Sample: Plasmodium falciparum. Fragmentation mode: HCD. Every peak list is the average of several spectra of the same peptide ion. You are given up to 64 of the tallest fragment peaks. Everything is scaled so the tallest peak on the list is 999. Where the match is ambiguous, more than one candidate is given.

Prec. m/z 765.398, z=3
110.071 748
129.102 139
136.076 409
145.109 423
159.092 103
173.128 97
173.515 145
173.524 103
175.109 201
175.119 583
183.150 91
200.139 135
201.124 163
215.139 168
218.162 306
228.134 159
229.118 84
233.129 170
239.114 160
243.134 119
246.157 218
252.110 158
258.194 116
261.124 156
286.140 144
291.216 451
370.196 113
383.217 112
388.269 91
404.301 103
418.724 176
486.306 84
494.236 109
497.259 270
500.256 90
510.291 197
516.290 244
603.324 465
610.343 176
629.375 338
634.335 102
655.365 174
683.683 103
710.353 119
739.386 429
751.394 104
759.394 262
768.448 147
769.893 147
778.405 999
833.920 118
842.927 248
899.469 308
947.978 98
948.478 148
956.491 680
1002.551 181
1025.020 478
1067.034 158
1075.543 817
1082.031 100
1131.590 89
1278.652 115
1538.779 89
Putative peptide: [iTRAQ4plex]-THNLEPYFESFINNLRR
Confidence: confident, 99%
Mods: an iTRAQ 4-plex tag on the N-terminus | Molecular formula: C101[13C]3H156N29[15N]O29 | Bond coverage: 9 of 16
Fragment assignments: H immonium (110.071) | Y immonium (136.076) | whole tag (145.109) | y1 (175.119) | internal NL-CO (200.139) | internal LE-CO (215.139) | a1 (218.162) | internal NL (228.134) | internal PY-CO (233.129) | internal LE (243.134) | b1 (246.157) | internal HN (252.110) | internal PY (261.124) | b5++ (370.196) | b2 (383.217) | b6++ (418.724) | internal HNLE (494.236) | b3 (497.259) | b7++ (500.256) | y8++ (510.291) | b4 (610.343) | y5-NH3 (655.365) | y16+++ (683.683) | b5 (739.386) | parent-H2O+++ (759.394) | y6-NH3 (768.448) | y12-NH3++ (769.893) | y12++ (778.405) | y13-H2O++ (833.920) | y13++ (842.927) | y14++ (899.469) | y15-NH3++ (947.978) | y15-NH3++ iso1 (948.478) | y15++ (956.491) | y8-NH3 (1002.551) | y16++ (1025.020) | y9-NH3 (1131.590) | y10-NH3 (1278.652) | y12-NH3 (1538.779)